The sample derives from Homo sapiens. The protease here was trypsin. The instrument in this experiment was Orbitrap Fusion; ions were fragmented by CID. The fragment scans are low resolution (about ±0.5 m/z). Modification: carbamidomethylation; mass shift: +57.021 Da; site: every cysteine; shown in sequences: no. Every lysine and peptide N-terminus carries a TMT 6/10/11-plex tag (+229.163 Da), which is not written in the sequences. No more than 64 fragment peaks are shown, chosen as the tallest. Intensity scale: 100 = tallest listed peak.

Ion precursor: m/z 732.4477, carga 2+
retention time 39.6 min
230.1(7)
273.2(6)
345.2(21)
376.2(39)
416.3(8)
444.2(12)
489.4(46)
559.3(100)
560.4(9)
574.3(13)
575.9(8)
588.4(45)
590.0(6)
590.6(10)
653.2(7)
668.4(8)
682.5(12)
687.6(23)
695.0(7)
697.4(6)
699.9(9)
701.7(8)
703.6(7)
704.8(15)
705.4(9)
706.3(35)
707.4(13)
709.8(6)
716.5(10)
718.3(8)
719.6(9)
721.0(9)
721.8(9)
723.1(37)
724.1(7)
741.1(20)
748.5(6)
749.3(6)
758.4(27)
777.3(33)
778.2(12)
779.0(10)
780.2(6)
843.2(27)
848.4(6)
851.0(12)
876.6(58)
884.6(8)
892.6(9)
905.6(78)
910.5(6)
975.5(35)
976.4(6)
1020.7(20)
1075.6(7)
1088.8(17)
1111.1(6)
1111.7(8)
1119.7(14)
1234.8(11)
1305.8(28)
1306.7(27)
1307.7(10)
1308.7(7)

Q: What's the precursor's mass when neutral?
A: A neutral mass of 1462.881 Da follows from (m/z − 1.00728) × 2.

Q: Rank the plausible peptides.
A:
1) DVDFAVVLK - 0.99

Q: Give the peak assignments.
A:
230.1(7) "?"
273.2(6) "?"
345.2(21) "b1"
376.2(39) "y1"
416.3(8) "a2"
444.2(12) "b2"
489.4(46) "y2"
559.3(100) "b3"
560.4(9) "b3 13C"
574.3(13) "?"
575.9(8) "?"
588.4(45) "y3"
590.0(6) "?"
590.6(10) "?"
653.2(7) "?"
668.4(8) "?"
682.5(12) "?"
687.6(23) "y4"
695.0(7) "?"
697.4(6) "?"
699.9(9) "?"
701.7(8) "?"
703.6(7) "?"
704.8(15) "?"
705.4(9) "?"
706.3(35) "b4"
707.4(13) "b4 13C"
709.8(6) "?"
716.5(10) "?"
718.3(8) "?"
719.6(9) "?"
721.0(9) "?"
721.8(9) "?"
723.1(37) "p-H2O++"
724.1(7) "?"
741.1(20) "?"
748.5(6) "?"
749.3(6) "a5"
758.4(27) "y5"
777.3(33) "b5"
778.2(12) "b5 13C"
779.0(10) "?"
780.2(6) "?"
843.2(27) "?"
848.4(6) "a6"
851.0(12) "?"
876.6(58) "b6"
884.6(8) "?"
892.6(9) "?"
905.6(78) "y6"
910.5(6) "?"
975.5(35) "b7"
976.4(6) "b7 13C"
1020.7(20) "y7"
1075.6(7) "?"
1088.8(17) "?"
1111.1(6) "?"
1111.7(8) "?"
1119.7(14) "y8"
1234.8(11) "?"
1305.8(28) "?"
1306.7(27) "?"
1307.7(10) "?"
1308.7(7) "?"

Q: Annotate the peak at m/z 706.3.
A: The annotation at m/z 706.3 is b4, which stands for the first 4 residues (DVDF), charge 1+.

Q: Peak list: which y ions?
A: y1, y2, y3, y4, y5, y6, y7 and y8.